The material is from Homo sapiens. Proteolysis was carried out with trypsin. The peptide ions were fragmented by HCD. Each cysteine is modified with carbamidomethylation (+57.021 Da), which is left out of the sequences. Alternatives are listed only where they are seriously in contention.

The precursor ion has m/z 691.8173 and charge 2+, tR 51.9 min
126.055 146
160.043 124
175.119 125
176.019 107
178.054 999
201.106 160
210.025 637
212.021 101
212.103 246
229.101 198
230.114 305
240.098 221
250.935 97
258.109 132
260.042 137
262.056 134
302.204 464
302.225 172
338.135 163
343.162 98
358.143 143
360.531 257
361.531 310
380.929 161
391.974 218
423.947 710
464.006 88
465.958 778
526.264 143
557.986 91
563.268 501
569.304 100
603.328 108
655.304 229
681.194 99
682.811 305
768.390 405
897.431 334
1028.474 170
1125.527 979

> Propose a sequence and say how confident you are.
QEPMELESYTR (99%)

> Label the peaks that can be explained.
175.119 [y1], 230.114 [a2], 240.098 [b2-H2O], 258.109 [b2], 338.135 [b3-NH3], 358.143 [int EPM], 526.264 [y4], 563.268 [y9++], 655.304 [y5], 682.811 [p-H2O++], 768.390 [y6], 897.431 [y7], 1028.474 [y8], 1125.527 [y9]